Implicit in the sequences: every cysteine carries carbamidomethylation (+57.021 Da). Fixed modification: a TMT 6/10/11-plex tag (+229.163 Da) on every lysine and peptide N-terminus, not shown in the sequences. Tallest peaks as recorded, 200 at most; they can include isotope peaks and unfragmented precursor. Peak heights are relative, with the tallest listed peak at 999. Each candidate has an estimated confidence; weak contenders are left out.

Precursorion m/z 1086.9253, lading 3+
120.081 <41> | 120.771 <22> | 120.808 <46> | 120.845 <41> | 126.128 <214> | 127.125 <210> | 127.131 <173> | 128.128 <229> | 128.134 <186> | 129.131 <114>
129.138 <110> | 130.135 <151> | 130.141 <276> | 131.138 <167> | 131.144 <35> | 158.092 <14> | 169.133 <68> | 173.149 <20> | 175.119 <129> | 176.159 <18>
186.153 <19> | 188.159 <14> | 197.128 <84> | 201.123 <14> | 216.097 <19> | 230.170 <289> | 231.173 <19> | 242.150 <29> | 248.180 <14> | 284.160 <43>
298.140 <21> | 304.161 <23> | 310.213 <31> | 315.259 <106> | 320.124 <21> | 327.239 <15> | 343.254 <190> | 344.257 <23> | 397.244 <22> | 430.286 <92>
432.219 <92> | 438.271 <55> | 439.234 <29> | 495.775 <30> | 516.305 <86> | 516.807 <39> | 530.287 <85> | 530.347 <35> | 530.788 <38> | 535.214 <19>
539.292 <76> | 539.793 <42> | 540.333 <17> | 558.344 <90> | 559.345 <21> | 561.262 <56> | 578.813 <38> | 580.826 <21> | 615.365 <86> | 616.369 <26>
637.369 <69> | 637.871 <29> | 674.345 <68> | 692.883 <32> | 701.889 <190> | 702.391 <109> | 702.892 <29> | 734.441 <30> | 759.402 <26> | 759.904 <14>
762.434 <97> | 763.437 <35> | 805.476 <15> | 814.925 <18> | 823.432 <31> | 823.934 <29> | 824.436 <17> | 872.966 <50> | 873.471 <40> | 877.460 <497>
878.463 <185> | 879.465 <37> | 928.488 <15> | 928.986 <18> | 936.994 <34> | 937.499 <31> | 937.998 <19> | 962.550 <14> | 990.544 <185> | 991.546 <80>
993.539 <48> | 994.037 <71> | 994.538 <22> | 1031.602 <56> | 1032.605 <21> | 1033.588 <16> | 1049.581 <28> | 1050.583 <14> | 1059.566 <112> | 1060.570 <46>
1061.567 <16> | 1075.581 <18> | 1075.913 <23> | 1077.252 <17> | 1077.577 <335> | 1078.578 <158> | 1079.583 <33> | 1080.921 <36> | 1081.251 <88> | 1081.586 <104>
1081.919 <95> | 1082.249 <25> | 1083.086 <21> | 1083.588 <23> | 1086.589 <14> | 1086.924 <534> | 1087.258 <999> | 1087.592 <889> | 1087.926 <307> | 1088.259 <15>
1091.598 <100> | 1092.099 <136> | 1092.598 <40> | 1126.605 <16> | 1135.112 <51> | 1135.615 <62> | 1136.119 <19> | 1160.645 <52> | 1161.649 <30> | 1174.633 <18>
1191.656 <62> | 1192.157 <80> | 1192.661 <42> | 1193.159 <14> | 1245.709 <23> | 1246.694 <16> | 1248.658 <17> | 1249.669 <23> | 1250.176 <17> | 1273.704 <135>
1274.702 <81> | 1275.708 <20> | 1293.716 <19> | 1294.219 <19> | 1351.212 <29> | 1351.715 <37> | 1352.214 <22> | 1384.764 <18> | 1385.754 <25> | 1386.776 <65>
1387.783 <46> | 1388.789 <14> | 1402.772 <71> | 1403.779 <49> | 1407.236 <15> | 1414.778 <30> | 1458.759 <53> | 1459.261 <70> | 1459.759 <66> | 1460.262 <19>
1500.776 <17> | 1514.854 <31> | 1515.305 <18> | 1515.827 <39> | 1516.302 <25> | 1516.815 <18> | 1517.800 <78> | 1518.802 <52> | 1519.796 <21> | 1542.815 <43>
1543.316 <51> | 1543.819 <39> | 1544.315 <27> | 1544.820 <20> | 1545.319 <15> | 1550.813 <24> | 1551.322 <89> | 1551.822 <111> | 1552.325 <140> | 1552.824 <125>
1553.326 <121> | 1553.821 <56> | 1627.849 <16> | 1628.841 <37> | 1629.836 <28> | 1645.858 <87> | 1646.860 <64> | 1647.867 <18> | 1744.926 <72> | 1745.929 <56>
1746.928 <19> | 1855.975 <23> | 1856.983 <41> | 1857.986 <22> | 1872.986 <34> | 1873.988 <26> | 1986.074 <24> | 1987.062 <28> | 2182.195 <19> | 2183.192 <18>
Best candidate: ISQGFDISPVLQVQDELEKLEQER
Confidence: very strong
Other contenders: none
Mods: only the fixed ones
Bond coverage: 23 of 23
Protein: Solute carrier family 12 member 1 (Slc12a1, P55014)
Position in protein: 811-834
Measured neutral mass: 3257.754 Da
Matched peaks: 120.081 imm. F; 126.128 reporter; 127.125 reporter; 127.131 reporter; 128.128 reporter; 128.134 reporter; 129.131 reporter; 129.138 reporter; 130.135 reporter; 130.141 reporter; 131.138 reporter; 131.144 reporter; 158.092 y1-NH3; 169.133 int(PV-CO); 175.119 y1; 197.128 int(PV); 201.123 int(IS); 216.097 int(SQ); 230.170 cleaved tag; 231.173 cleaved tag iso1; 242.150 int(LQ); 284.160 int(SPV); 304.161 y2; 310.213 int(PVL); 315.259 a1; 320.124 int(GFD); 343.254 b1; 344.257 b1 iso1; 397.244 int(ISPV); 430.286 b2; 432.219 y3; 438.271 int(PVLQ); 516.305 y6 2+; 516.807 y6 2+ iso1; 530.347 a3; 540.333 b3-H2O; 558.344 b3; 559.345 b3 iso1; 561.262 y4; 580.826 y7 2+; 615.365 b4; 616.369 b4 iso1; 637.369 y8 2+; 637.871 y8 2+ iso1; 674.345 y5; 692.883 y9-H2O 2+; 701.889 y9 2+; 702.391 y9 2+ iso1; 702.892 y9 2+ iso2; 734.441 a5; 759.402 y10 2+; 759.904 y10 2+ iso1; 762.434 b5; 763.437 b5 iso1; 814.925 y11-NH3 2+; 823.432 y11 2+; 823.934 y11 2+ iso1; 824.436 y11 2+ iso2; 872.966 y12 2+; 873.471 y12 2+ iso1; 877.460 b6; 878.463 b6 iso1; 879.465 b6 iso2; 928.488 y13-NH3 2+; 928.986 y13-NH3 2+ iso1; 936.994 y13 2+; 937.499 y13 2+ iso1; 937.998 y13 2+ iso2; 962.550 a7; 990.544 b7; 991.546 b7 iso1; 993.539 y14 2+; 994.037 y14 2+ iso1; 994.538 y14 2+ iso2; 1031.602 y6; 1032.605 y6 iso1; 1049.581 a8; 1050.583 a8 iso1; 1059.566 b8-H2O; 1060.570 b8-H2O iso1; 1061.567 b8-H2O iso2; 1077.577 b8; 1078.578 b8 iso1; 1079.583 b8 iso2; 1080.921 parent-H2O 3+; 1081.251 parent-NH3 3+; 1081.586 parent-NH3 3+ iso1; 1081.919 parent-NH3 3+ iso2; 1082.249 parent-NH3 3+ iso3; 1083.086 y16-NH3 2+; 1083.588 y16-NH3 2+ iso1; 1086.924 parent 3+; 1087.258 parent 3+ iso1; 1087.592 parent 3+ iso2; 1087.926 parent 3+ iso3; 1091.598 y16 2+; 1092.099 y16 2+ iso1; 1092.598 y16 2+ iso2; 1126.605 y17-NH3 2+; 1135.112 y17 2+; 1135.615 y17 2+ iso1; 1136.119 y17 2+ iso2; 1160.645 y7; 1161.649 y7 iso1; 1174.633 b9; 1191.656 y18 2+; 1192.157 y18 2+ iso1; 1192.661 y18 2+ iso2; 1193.159 y18 2+ iso3; 1245.709 a10; 1273.704 b10; 1274.702 b10 iso1; 1275.708 b10 iso2; 1351.212 y21 2+; 1351.715 y21 2+ iso1; 1352.214 y21 2+ iso2; 1384.764 y9-H2O; 1385.754 y9-NH3; 1386.776 b11; 1387.783 b11 iso1; 1388.789 b11 iso2; 1402.772 y9; 1403.779 y9 iso1; 1458.759 y23 2+; 1459.261 y23 2+ iso1; 1459.759 y23 2+ iso2; 1460.262 y23 2+ iso3; 1500.776 y10-NH3; 1517.800 y10; 1518.802 y10 iso1; 1519.796 y10 iso2; 1542.815 b23 2+; 1543.316 b23 2+ iso1; 1543.819 b23 2+ iso2; 1544.315 b23 2+ iso3; 1627.849 y11-H2O; 1628.841 y11-NH3; 1629.836 y11-NH3 iso1; 1645.858 y11; 1646.860 y11 iso1; 1647.867 y11 iso2; 1744.926 y12; 1745.929 y12 iso1; 1746.928 y12 iso2; 1856.983 b15; 1857.986 b15 iso1; 1872.986 y13; 1873.988 y13 iso1; 2182.195 y16; 2183.192 y16 iso1

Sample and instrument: Derived from Mus musculus. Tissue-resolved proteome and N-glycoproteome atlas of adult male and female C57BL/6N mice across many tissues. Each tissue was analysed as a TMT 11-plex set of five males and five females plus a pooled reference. Sample details: strain: C57BL/6N; sex: male and female mixed in TMT set. Digested with trypsin. Instrument and fragmentation method: Orbitrap Exploris 240, HCD.